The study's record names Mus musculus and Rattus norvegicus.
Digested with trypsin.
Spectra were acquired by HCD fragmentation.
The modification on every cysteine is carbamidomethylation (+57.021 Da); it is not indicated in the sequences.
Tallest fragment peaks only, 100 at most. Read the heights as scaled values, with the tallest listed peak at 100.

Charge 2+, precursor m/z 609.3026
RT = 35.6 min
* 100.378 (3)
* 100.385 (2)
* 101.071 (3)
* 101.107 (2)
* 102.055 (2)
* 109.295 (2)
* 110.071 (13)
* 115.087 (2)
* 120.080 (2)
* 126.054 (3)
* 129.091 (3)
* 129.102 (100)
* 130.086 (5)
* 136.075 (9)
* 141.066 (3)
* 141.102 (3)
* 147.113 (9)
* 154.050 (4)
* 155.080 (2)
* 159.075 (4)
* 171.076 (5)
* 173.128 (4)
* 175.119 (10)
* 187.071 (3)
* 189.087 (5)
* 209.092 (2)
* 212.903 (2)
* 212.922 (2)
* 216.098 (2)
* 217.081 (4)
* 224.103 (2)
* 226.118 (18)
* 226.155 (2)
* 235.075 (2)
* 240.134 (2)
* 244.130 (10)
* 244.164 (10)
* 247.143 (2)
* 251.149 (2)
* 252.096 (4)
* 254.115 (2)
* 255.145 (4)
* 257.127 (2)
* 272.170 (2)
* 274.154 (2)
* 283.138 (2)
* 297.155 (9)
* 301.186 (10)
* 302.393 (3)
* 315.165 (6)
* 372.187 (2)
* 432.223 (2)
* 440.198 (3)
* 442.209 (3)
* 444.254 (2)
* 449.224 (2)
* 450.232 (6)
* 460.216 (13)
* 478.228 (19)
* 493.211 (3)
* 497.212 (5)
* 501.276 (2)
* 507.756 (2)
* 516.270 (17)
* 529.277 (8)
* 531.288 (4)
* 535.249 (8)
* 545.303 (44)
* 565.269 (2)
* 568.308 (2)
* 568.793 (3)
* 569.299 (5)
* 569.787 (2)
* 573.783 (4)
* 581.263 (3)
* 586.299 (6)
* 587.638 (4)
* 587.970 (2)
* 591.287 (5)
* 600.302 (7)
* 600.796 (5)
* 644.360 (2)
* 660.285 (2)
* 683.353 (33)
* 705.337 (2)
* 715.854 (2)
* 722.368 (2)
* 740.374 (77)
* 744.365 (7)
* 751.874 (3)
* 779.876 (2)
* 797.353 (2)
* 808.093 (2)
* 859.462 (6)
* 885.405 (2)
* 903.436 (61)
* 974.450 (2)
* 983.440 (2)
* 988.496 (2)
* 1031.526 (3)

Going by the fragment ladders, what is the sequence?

The precursor appears at m/z 609.3026 with charge 2+; its neutral mass is 1216.591 Da.

y series, reading in from the C-terminus, initial value water plus a proton (19.018):
y1 147.113: +128.095 = K
y2 244.164: +97.051 = P
y3 301.186: +57.022 = G
y4 432.223: +131.037 = M
y5 529.277: +97.054 = P
y6 586.299: +57.022 = G
y7 683.353: +97.054 = P
y8 740.374: +57.021 = G
y9 903.436: +163.062 = Y
y10 1031.526: +128.090 = K
Mass difference, last y ion to MH+: 186.07 = tentatively W, or A + D, or E + G, order unknown

Beginning at a proton (1.007), read the b ions from the N-terminus:
b ion 187.071: +186.064 = tentatively W, or A + D, or E + G, order unknown
b ion 315.165: +128.094 = K
b ion 478.228: +163.063 = Y
b ion 535.249: +57.021 = G

Reading, N- to C-terminus: [186.064]KYGPGPMGPK (unresolved stretches are given as masses).

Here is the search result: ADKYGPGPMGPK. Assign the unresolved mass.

AD accounts for the 186.064 gap (calc. 186.064).
Calculated mass 1216.591 Da; observed 1216.591 Da.

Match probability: 99%
Assignments:
ion	m/z
y1 +K	147.11
y2 +P	244.16
y3 +G	301.19
y4 +M	432.22
y5 +P	529.28
y6 +G	586.30
y7 +P	683.35
y8 +G	740.37
y9 +Y	903.44
y10 +K	1031.53
y10++	516.27
y11++ +D	573.78
b2 +AD	187.07
b3 +K	315.17
b4 +Y	478.23
b5 +G	535.25
y1-H2O	129.10
y1-NH3	130.09
y2-H2O	226.16
y10-NH3++	507.76
y11-NH3++	565.27
b3-H2O	297.16
b4-H2O	460.22
a2	159.08
a4	450.23
GP internal	155.08
DK internal	244.13
PGPMG internal	440.20
K immonium	101.11
Y immonium	136.08